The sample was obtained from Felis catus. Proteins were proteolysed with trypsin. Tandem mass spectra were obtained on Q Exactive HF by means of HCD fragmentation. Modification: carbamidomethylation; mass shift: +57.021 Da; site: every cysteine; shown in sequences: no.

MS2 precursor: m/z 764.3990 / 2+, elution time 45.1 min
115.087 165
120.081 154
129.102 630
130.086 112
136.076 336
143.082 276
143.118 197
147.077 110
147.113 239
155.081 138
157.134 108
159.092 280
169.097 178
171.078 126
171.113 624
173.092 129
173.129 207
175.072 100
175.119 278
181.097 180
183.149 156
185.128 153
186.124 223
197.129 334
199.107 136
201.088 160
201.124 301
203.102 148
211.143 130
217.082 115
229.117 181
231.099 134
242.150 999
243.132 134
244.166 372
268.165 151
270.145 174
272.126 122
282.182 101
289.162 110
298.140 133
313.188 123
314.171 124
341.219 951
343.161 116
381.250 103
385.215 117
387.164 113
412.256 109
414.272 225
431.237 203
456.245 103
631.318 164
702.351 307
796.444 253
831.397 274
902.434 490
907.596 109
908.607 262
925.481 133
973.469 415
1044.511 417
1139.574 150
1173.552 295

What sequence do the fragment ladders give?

Converting the precursor at m/z 764.3990 (2+) to neutral mass gives 1526.783 Da.

For the y series, read from the C-terminus and start from water plus a proton (19.018):
y1 175.119: +156.101 = R
y? 289.162: +114.043 = possibly N, or G + G
y? 431.237: +142.075 = possibly A + A
y? 631.318: +200.081 = possibly A + E (order not shown)
y? 702.351: +71.033 = A
y? 831.397: +129.046 = E
y? 902.434: +71.037 = A
y? 973.469: +71.035 = A
y? 1044.511: +71.042 = A
y? 1173.552: +129.041 = E
The gap from the last y ion to the whole peptide (MH+) is 354.24, which corresponds to residues not identified by this step

b series, N-terminal residue first, counted from a proton (1.007):
b2 171.113: +170.106 = possibly A + V, or G + L/I (order not shown)
b3 242.150: +71.037 = A

Between the cleavages of b 242.150 and y 1173.552, by the precursor mass: 113.10 = L/I

So far the sequence reads [170.106]ALEAAAEA[200.081][142.075][114.043]R, with masses in place of the unread parts. L stands for leucine or isoleucine, which have the same mass.

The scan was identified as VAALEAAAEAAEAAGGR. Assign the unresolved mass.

VA accounts for the 170.106 gap (calc. 170.106).
AE accounts for the 200.081 gap (calc. 200.080).
AA accounts for the 142.075 gap (calc. 142.074).
GG accounts for the 114.043 gap (calc. 114.043).
Calculated mass 1526.769 Da; observed 1526.783 Da.

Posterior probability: 0.99
Labelled peaks: 175.119 [y1], 289.162 [y3], 431.237 [y5], 631.318 [y7], 702.351 [y8], 831.397 [y9], 902.434 [y10], 973.469 [y11], 1044.511 [y12], 1173.552 [y13], 171.113 [b2], 242.150 [b3], 143.118 [a2], 272.126 [int EAA], 314.171 [int ALE], 343.161 [int EAAA]